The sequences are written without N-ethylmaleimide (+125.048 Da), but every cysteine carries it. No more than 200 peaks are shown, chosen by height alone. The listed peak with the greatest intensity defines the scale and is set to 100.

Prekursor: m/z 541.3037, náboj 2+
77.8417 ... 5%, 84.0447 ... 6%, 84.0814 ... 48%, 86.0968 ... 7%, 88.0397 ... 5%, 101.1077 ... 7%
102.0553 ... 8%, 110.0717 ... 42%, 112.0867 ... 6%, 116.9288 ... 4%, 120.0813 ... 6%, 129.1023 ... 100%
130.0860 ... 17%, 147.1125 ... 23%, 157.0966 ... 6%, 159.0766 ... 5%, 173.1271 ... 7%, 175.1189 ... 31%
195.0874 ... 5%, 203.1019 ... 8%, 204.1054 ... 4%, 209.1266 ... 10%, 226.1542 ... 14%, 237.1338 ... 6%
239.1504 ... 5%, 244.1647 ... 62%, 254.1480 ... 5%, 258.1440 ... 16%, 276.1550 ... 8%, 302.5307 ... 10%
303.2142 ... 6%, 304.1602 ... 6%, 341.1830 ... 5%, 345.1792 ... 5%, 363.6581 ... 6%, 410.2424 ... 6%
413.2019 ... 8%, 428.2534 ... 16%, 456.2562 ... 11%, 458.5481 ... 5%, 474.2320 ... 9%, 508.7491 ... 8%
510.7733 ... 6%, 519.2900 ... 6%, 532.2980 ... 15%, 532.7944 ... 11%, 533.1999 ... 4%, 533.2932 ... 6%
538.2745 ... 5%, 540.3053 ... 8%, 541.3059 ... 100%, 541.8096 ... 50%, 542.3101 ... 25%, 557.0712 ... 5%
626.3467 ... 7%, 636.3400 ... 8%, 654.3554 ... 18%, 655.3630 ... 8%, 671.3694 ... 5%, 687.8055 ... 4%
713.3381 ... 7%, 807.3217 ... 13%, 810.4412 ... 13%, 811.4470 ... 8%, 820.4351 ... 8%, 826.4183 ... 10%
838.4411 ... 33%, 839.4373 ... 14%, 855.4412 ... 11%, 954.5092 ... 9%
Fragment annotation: 147.1125 y1, 244.1647 y2, 428.2534 y4, 626.3467 y6, 456.2562 b4, 654.3554 b6, 838.4411 b8, 129.1023 y1-18, 130.0860 y1-17, 226.1542 y2-18, 410.2424 y4-18, 239.1504 b2-17, 636.3400 b6-18, 820.4351 b8-18, 810.4412 a8, 532.2980 prec-18(2+), 541.3059 prec(2+), 84.0447 imm(E-18), 84.0814 imm(K-17), 101.1077 imm(K), 102.0553 imm(E), 112.0867 imm(R-17), 541.8096 prec(2+) isotope, 542.3101 prec(2+) 2nd isotope, 655.3630 b6 isotope, 811.4470 a8 isotope, 839.4373 b8 isotope
Best candidate: VRAEPTPSPK (near certain)
Modified residues: none
Chemical formula: C47H80N14O15
Monoisotopic mass: 1080.5928 Da
Bonds covered: 4 of 9
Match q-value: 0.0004
Source protein: Titin (Ttn, A0A8I5ZUN3)
Species: Rattus norvegicus
Order taken from the database: V1-E4, P5-T6, P7-S8

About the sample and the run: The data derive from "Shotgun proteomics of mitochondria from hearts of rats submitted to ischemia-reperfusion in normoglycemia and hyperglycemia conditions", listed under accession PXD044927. The sample was prepared from Rattus norvegicus. Experimental condition: material: cardiac mitochondria; treatment: ex vivo ischemia-reperfusion; medium: hyperglycemic Krebs-Henseleit buffer. For digestion, trypsin was used. Acquisition instrument: Q Exactive HF.